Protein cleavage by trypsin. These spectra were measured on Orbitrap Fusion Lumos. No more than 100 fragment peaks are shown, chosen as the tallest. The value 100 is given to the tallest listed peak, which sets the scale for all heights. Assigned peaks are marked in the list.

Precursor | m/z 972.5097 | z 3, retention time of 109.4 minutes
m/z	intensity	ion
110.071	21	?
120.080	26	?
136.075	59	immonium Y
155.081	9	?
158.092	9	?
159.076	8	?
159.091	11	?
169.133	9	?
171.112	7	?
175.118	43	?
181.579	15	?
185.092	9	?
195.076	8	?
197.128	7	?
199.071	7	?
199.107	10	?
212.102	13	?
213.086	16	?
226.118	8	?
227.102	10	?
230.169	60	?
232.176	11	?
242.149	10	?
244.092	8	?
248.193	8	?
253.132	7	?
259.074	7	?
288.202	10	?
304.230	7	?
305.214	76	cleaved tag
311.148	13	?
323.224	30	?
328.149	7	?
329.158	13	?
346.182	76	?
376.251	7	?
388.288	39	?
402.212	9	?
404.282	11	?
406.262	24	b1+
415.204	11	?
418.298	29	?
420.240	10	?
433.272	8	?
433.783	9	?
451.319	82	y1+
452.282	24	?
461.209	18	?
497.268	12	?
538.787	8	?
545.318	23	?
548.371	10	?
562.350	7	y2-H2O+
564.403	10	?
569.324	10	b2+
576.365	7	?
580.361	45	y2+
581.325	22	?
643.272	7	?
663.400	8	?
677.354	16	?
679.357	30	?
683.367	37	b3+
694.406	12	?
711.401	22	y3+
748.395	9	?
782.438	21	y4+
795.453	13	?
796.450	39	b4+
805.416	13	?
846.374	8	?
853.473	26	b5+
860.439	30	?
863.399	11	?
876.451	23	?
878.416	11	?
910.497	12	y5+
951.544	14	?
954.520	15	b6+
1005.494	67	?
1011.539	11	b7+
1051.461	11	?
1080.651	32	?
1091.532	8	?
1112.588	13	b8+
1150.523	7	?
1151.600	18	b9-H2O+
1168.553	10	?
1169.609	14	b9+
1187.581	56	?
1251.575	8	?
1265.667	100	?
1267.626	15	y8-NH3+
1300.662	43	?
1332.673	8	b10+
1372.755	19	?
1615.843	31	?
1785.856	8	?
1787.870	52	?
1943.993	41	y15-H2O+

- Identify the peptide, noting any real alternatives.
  {"(+304.21)-TYNLGTGTGYSVLQM(+15.99)VQAMEK(+304.21)": "confident"}

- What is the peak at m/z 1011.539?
  m/z 1011.539 = b7+; the first 7 residues (TYNLGTG), charge 1+.

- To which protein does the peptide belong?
  UDP-glucose 4-epimerase (Gale, Q8R059), residues 265 to 285.

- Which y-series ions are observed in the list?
  y1, y2, y3, y4 and y5.

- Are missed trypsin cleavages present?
  None present.